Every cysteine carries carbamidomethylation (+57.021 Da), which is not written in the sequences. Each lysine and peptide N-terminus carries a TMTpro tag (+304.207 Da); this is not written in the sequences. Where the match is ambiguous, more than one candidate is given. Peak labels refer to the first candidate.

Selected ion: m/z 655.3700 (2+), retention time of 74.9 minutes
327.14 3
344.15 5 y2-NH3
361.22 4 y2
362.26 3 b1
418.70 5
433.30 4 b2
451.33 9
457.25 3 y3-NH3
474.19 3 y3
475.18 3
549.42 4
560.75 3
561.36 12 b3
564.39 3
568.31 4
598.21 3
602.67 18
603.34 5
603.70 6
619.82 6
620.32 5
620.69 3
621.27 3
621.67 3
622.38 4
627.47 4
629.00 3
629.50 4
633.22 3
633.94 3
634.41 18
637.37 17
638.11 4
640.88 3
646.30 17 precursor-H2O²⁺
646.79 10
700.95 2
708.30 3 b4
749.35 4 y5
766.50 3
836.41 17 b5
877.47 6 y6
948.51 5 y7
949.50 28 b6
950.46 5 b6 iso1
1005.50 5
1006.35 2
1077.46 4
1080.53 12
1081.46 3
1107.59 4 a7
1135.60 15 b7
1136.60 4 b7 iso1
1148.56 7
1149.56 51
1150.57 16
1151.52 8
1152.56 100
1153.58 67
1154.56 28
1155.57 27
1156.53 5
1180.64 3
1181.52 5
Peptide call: GAQFQLWR
Match confidence: high
Precursor error: -0.7 ppm
Backbone bonds with an ion: 7 of 7
Source protein: SD-repeat containing protein B domain-containing protein (KY5_0206c, A0A291Q152)
Location: 753-760
Protein's organism: Streptomyces formicae
Residues the ladder does not order: none

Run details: Sample: Streptomyces formicae. Recorded for this sample: material: whole-cell biomass; medium: SFM agar; time: 5 days growth. Protein digestion was performed with trypsin. Peptides were fragmented with CID and the spectra were recorded on Orbitrap Eclipse. Fragment tolerance: 0.5 m/z.